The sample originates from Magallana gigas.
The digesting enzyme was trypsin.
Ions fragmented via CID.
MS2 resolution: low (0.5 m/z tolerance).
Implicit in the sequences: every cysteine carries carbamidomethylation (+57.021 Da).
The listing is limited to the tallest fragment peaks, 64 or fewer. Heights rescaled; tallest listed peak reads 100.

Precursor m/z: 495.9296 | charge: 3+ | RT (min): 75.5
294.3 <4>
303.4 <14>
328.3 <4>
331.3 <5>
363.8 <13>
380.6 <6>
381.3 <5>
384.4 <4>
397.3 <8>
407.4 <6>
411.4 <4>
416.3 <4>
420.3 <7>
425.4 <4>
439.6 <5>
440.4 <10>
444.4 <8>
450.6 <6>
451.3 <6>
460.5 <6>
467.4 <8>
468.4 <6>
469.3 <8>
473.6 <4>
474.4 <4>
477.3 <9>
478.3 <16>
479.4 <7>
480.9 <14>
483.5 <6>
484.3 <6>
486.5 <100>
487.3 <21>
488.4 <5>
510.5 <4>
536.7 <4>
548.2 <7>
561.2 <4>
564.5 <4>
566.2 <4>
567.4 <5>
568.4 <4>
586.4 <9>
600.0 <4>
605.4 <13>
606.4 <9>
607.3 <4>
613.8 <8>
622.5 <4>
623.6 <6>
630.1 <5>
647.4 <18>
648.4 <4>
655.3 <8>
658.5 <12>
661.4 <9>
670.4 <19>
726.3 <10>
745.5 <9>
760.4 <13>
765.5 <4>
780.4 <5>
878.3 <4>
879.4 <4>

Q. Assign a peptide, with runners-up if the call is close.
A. KADPNEAINCLLK
ID confidence: secure
Alternatives: none in contention

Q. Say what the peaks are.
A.
363.8 b7 2+
477.3 b9 2+
480.9 y8 2+
586.4 y10 2+
613.8 b11 2+
647.4 y5
648.4 y5 isotope
655.3 b6
661.4 b12-H2O 2+
670.4 b12 2+ or y12-H2O 2+
726.3 b7
760.4 y6

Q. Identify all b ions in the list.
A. b6, b7, b9 and b11.

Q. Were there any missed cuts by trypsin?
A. Missed sites: 1, after K1.